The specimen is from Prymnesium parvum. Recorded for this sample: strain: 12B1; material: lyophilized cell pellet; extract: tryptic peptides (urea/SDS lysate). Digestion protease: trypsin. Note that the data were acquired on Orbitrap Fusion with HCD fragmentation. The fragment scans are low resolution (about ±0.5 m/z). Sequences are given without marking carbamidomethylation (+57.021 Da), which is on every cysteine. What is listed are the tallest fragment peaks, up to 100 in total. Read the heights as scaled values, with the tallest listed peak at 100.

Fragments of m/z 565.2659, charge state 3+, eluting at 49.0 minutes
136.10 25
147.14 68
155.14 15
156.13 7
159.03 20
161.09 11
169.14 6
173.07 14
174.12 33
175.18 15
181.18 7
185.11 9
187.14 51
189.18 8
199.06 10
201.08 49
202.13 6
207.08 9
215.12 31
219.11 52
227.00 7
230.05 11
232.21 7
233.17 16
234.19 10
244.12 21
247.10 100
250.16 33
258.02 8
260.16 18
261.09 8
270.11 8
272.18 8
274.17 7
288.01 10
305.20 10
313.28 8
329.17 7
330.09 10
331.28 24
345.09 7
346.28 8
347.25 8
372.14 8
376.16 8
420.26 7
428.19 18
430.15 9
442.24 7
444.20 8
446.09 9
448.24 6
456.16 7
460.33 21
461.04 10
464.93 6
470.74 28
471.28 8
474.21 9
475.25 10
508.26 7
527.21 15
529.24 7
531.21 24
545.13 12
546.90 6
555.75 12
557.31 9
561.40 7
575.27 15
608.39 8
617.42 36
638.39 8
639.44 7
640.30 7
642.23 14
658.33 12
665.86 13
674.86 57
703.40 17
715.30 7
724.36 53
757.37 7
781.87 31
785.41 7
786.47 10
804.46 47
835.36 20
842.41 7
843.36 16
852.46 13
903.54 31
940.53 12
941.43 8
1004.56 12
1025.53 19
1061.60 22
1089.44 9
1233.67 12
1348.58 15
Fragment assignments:
147.14: y1+
260.16: y2+
331.28: y3+
460.33: y4+
575.27: y5+
703.40: y6+
804.46: y7+
903.54: y8+
1004.56: y9+
1061.60: y10+
531.21: y10++
1233.67: y12+
617.42: y12++
1348.58: y13+
674.86: y13++
724.36: y14++
781.87: y15++
247.10: b2+
346.28: b3+
461.04: b4+
313.28: y3-H2O+
442.24: y4-H2O+
557.31: y5-H2O+
786.47: y7-H2O+
608.39: y12-H2O++
665.86: y13-H2O++
219.11: a2+
Candidate: MDVDGDGTVTKDEAIK
Certainty: very strong, 99%
Mods: none; Calculated monoisotopic mass: 1692.7876 Da; Precursor error: -6.9 ppm; Share of listed intensity explained: 45%; Bonds covered: 14 of 15; From protein: EF-hand domain-containing protein (AB1Y20_017600, A0AB34JNV8); Observed mass: 1692.776 Da